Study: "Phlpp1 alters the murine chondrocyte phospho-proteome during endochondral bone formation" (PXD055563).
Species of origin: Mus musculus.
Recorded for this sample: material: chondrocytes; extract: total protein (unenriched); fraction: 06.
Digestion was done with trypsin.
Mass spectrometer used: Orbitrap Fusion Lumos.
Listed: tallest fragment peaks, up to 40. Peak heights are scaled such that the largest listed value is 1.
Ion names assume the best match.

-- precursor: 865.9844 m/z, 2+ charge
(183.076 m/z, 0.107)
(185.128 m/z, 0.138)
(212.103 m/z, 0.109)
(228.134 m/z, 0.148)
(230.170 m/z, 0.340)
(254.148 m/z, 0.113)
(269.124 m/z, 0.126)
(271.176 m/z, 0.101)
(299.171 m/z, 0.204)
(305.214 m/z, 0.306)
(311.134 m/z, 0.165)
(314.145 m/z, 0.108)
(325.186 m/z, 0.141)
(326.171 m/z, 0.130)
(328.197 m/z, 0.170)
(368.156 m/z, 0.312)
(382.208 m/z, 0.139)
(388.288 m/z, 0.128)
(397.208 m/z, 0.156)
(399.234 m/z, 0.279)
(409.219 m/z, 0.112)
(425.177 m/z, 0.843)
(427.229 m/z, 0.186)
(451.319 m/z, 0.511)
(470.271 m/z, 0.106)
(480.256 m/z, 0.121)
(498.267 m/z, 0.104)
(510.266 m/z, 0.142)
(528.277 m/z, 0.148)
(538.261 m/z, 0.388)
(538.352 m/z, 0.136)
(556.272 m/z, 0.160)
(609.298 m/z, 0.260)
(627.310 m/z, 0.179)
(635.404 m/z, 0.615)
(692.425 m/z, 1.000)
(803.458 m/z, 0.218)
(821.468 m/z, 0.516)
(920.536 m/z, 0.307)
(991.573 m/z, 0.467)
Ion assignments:
b2-H2O+ 183.076
int. LA 185.128
int. GGL 228.134
int. AGGL 299.171
whole tag 305.214
b4-H2O+ 311.134
b5-H2O+ 368.156
b6-H2O+ 425.177
y1+ 451.319
a7+ 528.277
b7-H2O+ 538.261
y2+ 538.352
b7+ 556.272
b8-H2O+ 609.298
b8+ 627.310
y3+ 635.404
y4+ 692.425
y5-H2O+ 803.458
y5+ 821.468
y6+ 920.536
y7+ 991.573
Peptide call: EAGAGGLAIAVEGPSK(tmtpro)
Posterior probability: 99%
Modifications: a TMTpro tag on K16 | Formula: C69[13C]7H128N18[15N]2O25 | Theoretical neutral mass: 1729.9535 Da | Error: +0.4 ppm | Matched intensity: 72% | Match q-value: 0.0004 | Species: Mus musculus | Observed mass: 1729.954 Da | Residues the ladder does not order: E1-L7